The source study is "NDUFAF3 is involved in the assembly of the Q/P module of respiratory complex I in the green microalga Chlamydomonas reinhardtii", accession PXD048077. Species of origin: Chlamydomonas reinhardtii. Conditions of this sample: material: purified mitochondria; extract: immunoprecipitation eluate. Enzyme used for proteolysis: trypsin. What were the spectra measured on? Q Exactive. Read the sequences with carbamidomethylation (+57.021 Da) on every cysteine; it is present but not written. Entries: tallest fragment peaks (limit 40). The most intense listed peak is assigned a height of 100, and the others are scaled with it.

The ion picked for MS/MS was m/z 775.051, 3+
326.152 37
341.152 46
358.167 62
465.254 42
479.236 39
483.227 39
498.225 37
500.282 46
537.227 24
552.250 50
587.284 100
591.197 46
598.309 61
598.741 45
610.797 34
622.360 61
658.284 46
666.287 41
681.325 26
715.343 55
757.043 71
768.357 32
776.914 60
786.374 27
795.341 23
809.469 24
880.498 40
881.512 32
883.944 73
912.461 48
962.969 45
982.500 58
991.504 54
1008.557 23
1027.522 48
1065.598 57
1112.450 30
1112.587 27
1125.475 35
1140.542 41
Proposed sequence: AAAGAGTGSAAAANDTGGAADLVAVHR
Reliability: fairly high, 90%
Other contenders: none in contention
Theoretical neutral mass: 2322.1312 Da
Intensity explained: 32%
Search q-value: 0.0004
From protein: RAP domain-containing protein (CHLRE_06g262750v5, A0A2K3DMU8)
Location: 58-84
Taxon: Chlamydomonas reinhardtii
Order not fixed by the main ion series: A1-A5, S9-A10, A12-T16, G18-A19, D21-R27
Explained peaks:
465.254 → y4-NH3
715.343 → b10
768.357 → b11-H2O
786.374 → b11
809.469 → y7
880.498 → y8
883.944 → y19²⁺
912.461 → y20²⁺
962.969 → y21²⁺
982.500 → y22-H2O²⁺
991.504 → y22²⁺
1008.557 → y10
1065.598 → y11